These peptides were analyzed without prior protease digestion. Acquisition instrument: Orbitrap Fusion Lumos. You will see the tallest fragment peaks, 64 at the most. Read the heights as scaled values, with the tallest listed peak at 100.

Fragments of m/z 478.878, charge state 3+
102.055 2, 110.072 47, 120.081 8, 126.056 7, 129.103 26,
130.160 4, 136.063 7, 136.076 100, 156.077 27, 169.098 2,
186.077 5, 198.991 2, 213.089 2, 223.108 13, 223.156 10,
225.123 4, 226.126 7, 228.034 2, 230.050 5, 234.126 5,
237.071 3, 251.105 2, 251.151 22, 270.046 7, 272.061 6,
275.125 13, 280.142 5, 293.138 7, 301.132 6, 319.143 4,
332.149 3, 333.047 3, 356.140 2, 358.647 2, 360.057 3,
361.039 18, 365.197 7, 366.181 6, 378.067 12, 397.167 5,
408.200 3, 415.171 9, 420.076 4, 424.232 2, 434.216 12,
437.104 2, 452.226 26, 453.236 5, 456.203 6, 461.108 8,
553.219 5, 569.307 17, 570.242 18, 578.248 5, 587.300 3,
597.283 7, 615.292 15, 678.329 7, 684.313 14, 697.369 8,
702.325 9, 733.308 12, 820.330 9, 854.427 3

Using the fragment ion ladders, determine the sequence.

Precursor m/z 478.878, charge 3+, neutral mass 1433.612 Da.

y-ion ladder, read starting at the C-terminus, from H2O plus a proton (19.018):
y1 156.077: +137.059 = H
y2 293.138: +137.061 = H
y3 456.203: +163.065 = Y
y4 570.242: +114.039 = N
y5 733.308: +163.066 = Y
y6 820.330: +87.022 = S
Remainder from the last y ion to MH+: 614.29 = an unresolved gap

Starting from a proton (1.007), the b series reads from the N-terminus:
b2 251.151: +250.144 = possibly H + L/I (order not shown)
b 365.197: +114.046 = tentatively N, or G + G
b 452.226: +87.029 = S
b 615.292: +163.066 = Y
b 702.325: +87.033 = S

From these steps alone: {250.144}{114.046}SYSYNYHH.

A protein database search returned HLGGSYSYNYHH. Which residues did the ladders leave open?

The gap of 250.144 is HL, calculated 250.143.
The gap of 114.046 is GG, calculated 114.043.
Calculated mass 1433.611 Da; observed 1433.612 Da.

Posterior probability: 99%
Annotation:
  110.072 imm H
  136.076 imm Y
  156.077 y1
  223.108 internal SY-CO
  223.156 a2
  251.105 internal SY
  251.151 b2
  275.125 y2-H2O
  293.138 y2
  301.132 internal YH
  358.647 y5-NH3++
  365.197 b4
  415.171 internal NYH
  424.232 a5
  434.216 b5-H2O
  452.226 b5
  456.203 y3
  553.219 y4-NH3
  570.242 y4
  587.300 a6
  597.283 b6-H2O
  615.292 b6
  684.313 b7-H2O
  702.325 b7
  733.308 y5
  820.330 y6